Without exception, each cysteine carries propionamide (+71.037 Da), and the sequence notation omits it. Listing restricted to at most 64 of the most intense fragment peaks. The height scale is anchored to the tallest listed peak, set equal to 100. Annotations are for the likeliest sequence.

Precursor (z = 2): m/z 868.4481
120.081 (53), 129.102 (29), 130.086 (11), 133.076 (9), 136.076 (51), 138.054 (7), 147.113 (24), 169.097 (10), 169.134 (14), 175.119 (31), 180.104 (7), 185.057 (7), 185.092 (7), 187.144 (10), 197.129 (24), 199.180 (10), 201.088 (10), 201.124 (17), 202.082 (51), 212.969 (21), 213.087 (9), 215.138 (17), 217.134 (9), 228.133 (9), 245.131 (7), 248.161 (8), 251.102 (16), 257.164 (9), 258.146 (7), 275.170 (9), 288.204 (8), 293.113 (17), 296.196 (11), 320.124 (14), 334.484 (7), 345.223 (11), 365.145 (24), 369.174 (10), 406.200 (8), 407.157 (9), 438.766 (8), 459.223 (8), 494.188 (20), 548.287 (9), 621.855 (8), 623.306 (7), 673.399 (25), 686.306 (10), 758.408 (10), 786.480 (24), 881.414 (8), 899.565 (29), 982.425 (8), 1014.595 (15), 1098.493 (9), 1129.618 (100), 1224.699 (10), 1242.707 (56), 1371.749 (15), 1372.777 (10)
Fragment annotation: 1129.618 y10; 1242.707 y11; 202.082 b2; 136.076 imm Y; 175.119 y1; 899.565 y8; 673.399 y6; 786.480 y7; 365.145 b3; 494.188 b4; 293.113 YE internal; 201.124 LS internal; 1014.595 y9; 1371.749 y12; 345.223 y3; 1224.699 y11-H2O; 407.157 NYE internal; 288.204 y2; 621.855 y11++; 406.200 YEL internal; 185.057 b2-NH3
Top hit: SNYELN(+0.98)DILSQLGIR, very strong
Theoretical neutral mass: 1734.8788 Da
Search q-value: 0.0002
Observed mass: 1734.882 Da
Stretches of unproven order: S1-N2, S10-L12

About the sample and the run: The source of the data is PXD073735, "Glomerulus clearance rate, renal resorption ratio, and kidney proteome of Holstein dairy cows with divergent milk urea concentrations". The sample comes from Bos taurus. The protease here was trypsin. Acquired on Q Exactive HF.